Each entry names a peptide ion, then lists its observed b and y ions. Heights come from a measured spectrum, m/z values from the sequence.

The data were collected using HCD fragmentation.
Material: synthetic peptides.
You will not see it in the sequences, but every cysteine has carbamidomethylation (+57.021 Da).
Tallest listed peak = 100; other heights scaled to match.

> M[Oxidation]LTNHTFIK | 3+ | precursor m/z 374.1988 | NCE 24
430.735 100 = y_7^2
147.113 70 = y_1
508.313 54 = y_4
487.277 32 = y_8^2
407.265 31 = y_3
260.197 26 = y_2
380.211 25 = y_6^2
645.372 17 = y_5
323.190 16 = y_5^2
759.415 8 = y_6
254.660 7 = y_4^2
261.127 7 = b_2
476.217 5 = b_4
357.666 4 = b_6^2
307.142 3 = b_5^2
431.200 3 = b_7^2
860.462 3 = y_7
861.392 2 = b_7

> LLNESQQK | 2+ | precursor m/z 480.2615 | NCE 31
733.348 100 = y_6
846.432 30 = y_7
490.262 23 = y_4
227.175 17 = b_2
619.305 16 = y_5
275.171 9 = y_2
147.113 5 = y_1
341.218 3 = b_3
403.230 3 = y_3

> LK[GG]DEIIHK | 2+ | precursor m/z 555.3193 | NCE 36
284.172 100 = y_2
754.409 93 = y_6
147.113 32 = y_1
996.547 29 = y_7
397.256 28 = y_3
713.383 28 = b_5
600.299 20 = b_4
498.777 19 = y_7^2
639.382 19 = y_5
471.256 18 = b_3
826.467 14 = b_6
510.340 13 = y_4
356.229 10 = b_2
963.526 4 = b_7
482.267 2 = b_7^2
377.708 1 = y_6^2